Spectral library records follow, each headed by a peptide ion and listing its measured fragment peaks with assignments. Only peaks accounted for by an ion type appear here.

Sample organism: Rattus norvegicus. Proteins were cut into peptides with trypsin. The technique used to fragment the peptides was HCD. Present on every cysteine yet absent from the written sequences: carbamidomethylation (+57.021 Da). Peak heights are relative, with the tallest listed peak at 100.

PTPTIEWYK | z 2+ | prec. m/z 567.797
102.055, 6.1 [E immonium]
129.102, 6.5 [y1-H2O+]
136.075, 19.0 [Y immonium]
147.113, 7.7 [y1+]
159.091, 18.3 [W immonium]
171.112, 51.0 [a2+]
199.108, 43.4 [b2+]
468.744, 66.4 [y7++]
496.257, 5.3 [y3+]
519.268, 18.1 [y8++]
625.288, 5.3 [y4+]
627.312, 5.6 [int(PTIEW)]
738.377, 13.4 [y5+]
839.429, 18.6 [y6+]
936.485, 100.0 [y7+]
1037.520, 5.1 [y8+]
Match confidence: secure

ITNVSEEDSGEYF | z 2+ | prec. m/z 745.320
102.055, 3.2 [E immonium]
120.081, 24.2 [F immonium]
136.076, 100.0 [Y immonium]
166.086, 33.4 [y1+]
187.072, 4.6 [int(GE)]
187.144, 4.6 [a2+]
215.140, 4.6 [b2+]
274.103, 3.2 [int(SGE)]
311.172, 6.0 [b3-H2O+]
315.165, 2.7 [int(TNV)]
329.149, 38.9 [y2+]
329.183, 7.6 [b3+]
350.133, 2.6 [int(GEY)]
389.131, 4.0 [int(EDSG)]
400.257, 7.1 [a4+]
428.251, 13.3 [b4+]
437.163, 2.6 [int(SGEY)]
515.286, 3.0 [b5+]
626.307, 3.0 [b6-H2O+]
627.302, 2.4 [b6-NH3+]
644.325, 4.6 [b6+]
773.367, 5.6 [b7+]
888.398, 5.9 [b8+]
1032.460, 4.1 [b10+]
1143.473, 6.0 [b11-H2O+]
1144.473, 6.9 [b11-NH3+]
1161.491, 13.9 [b11+]
Match confidence: secure

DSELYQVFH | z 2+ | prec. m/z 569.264
102.055, 21.3 [E immonium]
110.072, 61.2 [H immonium]
136.076, 48.8 [Y immonium]
156.077, 42.2 [y1+]
175.072, 28.5 [a2+]
185.056, 26.2 [b2-H2O+]
203.066, 23.9 [b2+]
303.144, 57.4 [y2+]
314.098, 85.5 [b3-H2O+]
332.109, 49.1 [b3+]
402.214, 39.9 [y3+]
513.249, 34.0 [y4-NH3+]
530.275, 24.1 [y4+]
693.335, 100.0 [y5+]
806.421, 39.1 [y6+]
Match confidence: secure